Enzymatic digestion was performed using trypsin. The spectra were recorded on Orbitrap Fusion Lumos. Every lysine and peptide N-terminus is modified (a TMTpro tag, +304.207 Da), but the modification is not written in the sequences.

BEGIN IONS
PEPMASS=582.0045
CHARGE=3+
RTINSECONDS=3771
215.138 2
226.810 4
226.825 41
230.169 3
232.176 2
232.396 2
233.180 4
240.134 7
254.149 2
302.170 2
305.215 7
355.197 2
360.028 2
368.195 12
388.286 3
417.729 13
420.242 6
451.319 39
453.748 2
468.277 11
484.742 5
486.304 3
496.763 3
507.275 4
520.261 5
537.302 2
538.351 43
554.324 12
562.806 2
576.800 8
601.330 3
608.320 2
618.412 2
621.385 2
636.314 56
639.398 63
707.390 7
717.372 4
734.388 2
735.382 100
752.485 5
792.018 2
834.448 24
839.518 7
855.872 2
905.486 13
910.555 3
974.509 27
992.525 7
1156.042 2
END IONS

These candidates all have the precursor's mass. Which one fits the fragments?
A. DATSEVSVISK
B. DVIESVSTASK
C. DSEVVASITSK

Option C: DSEVVASITSK. Number of matched b and y ions: 3 for A, 3 for B and 13 for C.

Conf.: near certain
Fragment ions: y1 at 451.319, y2 at 538.351, y3 at 639.398, y4 at 752.485, y5 at 839.518, y6 at 910.555, b1 at 420.242, b2 at 507.275, b3 at 636.314, b4 at 735.382, b5 at 834.448, b6 at 905.486, b7 at 992.525, y3-H2O at 621.385, b4-H2O at 717.372, b7-H2O at 974.509, a3 at 608.320, a4 at 707.390, int IT at 215.138, int SIT at 302.170, cleaved tag at 305.215